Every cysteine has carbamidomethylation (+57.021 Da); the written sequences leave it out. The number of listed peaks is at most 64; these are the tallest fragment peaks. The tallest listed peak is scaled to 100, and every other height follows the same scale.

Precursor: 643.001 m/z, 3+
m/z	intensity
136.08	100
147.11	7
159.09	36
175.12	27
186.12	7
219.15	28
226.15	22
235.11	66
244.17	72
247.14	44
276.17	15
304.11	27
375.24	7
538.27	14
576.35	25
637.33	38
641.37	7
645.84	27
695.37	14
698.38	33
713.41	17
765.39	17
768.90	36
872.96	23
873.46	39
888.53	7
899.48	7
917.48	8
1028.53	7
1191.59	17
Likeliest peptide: DFKFVVYEWHFGKPK
Estimated confidence: 0.99
Other candidates: none
Modifications: none; Molecular formula: C97H131N21O21; Calculated monoisotopic mass: 1925.9828 Da; Matched intensity: 75%; Source protein: Branched-chain amino acids ABC transporter-periplasmic leucine binding subunit (livK, Q88NR4); Taxon: Pseudomonas putida; Residues the ladder does not order: D1-K3, Y7-W9, F11-K13
Assignments: imm(Y) at 136.08 | y1 at 147.11 | imm(W) at 159.09 | int. GK at 186.12 | int. FV-CO at 219.15 | y2-H2O at 226.15 | a2 at 235.11 | y2 at 244.17 | int. FV at 247.14 | int. FK at 276.17 | int. KFV at 375.24 | b4 at 538.27 | y5 at 576.35 | b5 at 637.33 | y10(2+) at 645.84 | y11(2+) at 695.37 | y6 at 713.41 | y12(2+) at 768.90 | y9 at 1191.59

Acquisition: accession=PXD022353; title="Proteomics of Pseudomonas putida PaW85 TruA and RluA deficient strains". The sample derives from Pseudomonas putida KT2440. Sample conditions: strain: PaW85 (KT2440 isogenic); material: whole cells; genotype: truA deletion; medium: M9 glucose + casamino acids; time: mid-log phase. Digestion protease: trypsin. The experiment used LTQ Orbitrap XL as its mass spectrometer.